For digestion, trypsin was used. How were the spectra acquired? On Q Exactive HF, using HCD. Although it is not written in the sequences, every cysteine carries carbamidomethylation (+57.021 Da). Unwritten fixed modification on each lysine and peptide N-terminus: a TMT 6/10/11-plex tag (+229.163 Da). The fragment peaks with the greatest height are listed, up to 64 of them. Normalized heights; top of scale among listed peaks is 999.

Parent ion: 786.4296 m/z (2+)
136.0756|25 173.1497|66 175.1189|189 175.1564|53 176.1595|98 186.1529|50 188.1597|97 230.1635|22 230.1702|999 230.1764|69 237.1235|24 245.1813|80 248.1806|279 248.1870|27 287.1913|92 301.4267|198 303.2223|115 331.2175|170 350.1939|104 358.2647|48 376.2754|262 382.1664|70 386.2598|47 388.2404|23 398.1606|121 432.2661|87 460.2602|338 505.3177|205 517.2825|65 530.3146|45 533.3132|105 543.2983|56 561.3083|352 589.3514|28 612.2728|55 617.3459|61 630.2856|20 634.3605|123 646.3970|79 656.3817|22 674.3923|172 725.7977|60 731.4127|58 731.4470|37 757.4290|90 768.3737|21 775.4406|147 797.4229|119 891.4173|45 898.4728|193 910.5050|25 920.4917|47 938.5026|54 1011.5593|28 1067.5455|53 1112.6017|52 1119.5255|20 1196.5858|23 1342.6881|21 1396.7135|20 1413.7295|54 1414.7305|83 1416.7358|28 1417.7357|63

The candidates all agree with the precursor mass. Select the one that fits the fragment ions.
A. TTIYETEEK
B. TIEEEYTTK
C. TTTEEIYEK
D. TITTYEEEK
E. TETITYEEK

E, namely TETITYEEK. Tally of matched b and y ions: 8 for A, 3 for B, 8 for C, 8 for D and 15 for E.

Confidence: almost certain, 99%
Assigned peaks:
m/z 376.2754: y1 +K
m/z 505.3177: y2 +E
m/z 634.3605: y3 +E
m/z 797.4229: y4 +Y
m/z 898.4728: y5 +T
m/z 1011.5593: y6 +I
m/z 1112.6017: y7 +T
m/z 331.2175: b1 +T
m/z 460.2602: b2 +E
m/z 561.3083: b3 +T
m/z 674.3923: b4 +I
m/z 775.4406: b5 +T
m/z 938.5026: b6 +Y
m/z 1067.5455: b7 +E
m/z 1196.5858: b8 +E
m/z 358.2647: y1-18
m/z 543.2983: b3-18
m/z 656.3817: b4-18
m/z 757.4290: b5-18
m/z 920.4917: b6-18
m/z 303.2223: a1
m/z 432.2661: a2
m/z 533.3132: a3
m/z 646.3970: a4
m/z 910.5050: a6
m/z 136.0756: imm Y
m/z 230.1702: intact tag